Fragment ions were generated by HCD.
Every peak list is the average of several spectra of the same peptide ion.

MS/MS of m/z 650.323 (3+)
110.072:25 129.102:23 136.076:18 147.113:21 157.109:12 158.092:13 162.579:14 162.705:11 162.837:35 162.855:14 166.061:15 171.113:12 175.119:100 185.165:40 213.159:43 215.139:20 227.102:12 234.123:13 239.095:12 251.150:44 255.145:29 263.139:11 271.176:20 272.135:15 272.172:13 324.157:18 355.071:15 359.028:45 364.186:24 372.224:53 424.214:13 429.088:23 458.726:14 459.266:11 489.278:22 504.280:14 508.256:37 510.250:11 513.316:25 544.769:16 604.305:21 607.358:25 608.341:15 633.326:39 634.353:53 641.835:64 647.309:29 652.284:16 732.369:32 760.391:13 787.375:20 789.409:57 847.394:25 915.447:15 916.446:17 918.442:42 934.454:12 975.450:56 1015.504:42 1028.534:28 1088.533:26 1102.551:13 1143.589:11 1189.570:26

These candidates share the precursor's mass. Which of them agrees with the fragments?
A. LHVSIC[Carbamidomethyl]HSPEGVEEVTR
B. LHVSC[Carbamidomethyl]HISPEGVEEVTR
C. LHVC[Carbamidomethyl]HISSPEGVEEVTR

Option C, LHVC[Carbamidomethyl]HISSPEGVEEVTR. In terms of matched b and y ions, the counts are 13 for A, 13 for B and 16 for C.

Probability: 99%
Interpreted peaks:
mz,ion
110.072,H immonium
157.109,y1-H2O+
158.092,y1-NH3+
175.119,y1+
251.150,b2+
324.157,b5++
424.214,b7++
458.726,b8-H2O++
504.280,y4+
508.256,y9++
510.250,b4+
633.326,y5+
647.309,b5+
760.391,b6+
789.409,y7+
916.446,b8-H2O+
918.442,y8+
934.454,b8+
1015.504,y9+
1102.551,y10+
1189.570,y11+